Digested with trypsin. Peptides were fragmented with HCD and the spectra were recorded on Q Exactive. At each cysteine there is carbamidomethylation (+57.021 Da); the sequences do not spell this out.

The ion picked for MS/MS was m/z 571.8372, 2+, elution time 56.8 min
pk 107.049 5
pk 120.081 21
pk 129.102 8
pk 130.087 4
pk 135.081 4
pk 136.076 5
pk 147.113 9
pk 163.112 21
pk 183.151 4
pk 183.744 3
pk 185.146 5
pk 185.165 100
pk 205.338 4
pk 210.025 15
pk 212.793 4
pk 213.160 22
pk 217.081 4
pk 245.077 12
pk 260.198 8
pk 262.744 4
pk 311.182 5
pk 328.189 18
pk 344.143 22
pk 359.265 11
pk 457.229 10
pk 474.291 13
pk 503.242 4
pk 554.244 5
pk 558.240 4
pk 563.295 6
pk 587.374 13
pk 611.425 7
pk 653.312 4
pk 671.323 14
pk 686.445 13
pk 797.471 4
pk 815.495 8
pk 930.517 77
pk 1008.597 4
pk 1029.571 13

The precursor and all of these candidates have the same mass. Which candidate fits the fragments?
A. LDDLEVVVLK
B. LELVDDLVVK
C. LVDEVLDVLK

Best fit: C
Number of matched b and y ions: 7 for A, 2 for B and 12 for C.

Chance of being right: 0.99
Assignments:
  129.102 y1-H2O
  130.087 y1-NH3
  147.113 y1
  185.165 a2
  213.160 b2
  217.081 int DE-CO
  245.077 int DE
  260.198 y2
  328.189 b3
  344.143 int VDE
  359.265 y3
  457.229 b4
  474.291 y4
  587.374 y5
  686.445 y6
  797.471 y7-H2O
  815.495 y7
  930.517 y8
  1029.571 y9